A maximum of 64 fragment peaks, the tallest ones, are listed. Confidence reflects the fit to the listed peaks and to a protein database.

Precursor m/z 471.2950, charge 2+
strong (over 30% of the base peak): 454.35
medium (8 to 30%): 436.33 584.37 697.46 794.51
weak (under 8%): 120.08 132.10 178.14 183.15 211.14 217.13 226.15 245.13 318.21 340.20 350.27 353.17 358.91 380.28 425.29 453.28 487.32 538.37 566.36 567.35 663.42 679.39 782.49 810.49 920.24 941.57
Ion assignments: y1 +L 132.10, y4 +KNL 487.32, y5 +P 584.37, y6 +L 697.46, y7 +P 794.51, b2 +FP 245.13, b7 810.49, b3-H2O 340.20, b6-H2O 679.39, a2 217.13, a7 782.49, int LPKN 453.28, int PLPKNL 663.42, imm. F 120.08
Putative peptide: FPLPKNLL (99%)
Modifications: none
Monoisotopic mass: 940.5746 Da
Cleavages seen: 5 of 7
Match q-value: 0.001
Source protein: ATP-dependent RNA helicase DHX30 (DHX30, Q7L2E3)
Location: 242-249
Residues whose order the peaks leave open: K5-L7

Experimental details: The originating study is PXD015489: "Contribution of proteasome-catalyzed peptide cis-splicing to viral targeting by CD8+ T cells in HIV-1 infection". The sample was obtained from Homo sapiens. Sample details: strain: C8166; material: T cell line cells; treatment: HIV-1 IIIB infection; extract: HLA class I-bound peptides (W6/32 immunoprecipitation). Proteolytic digestion was not part of the sample preparation. These spectra were measured on Orbitrap Fusion Lumos.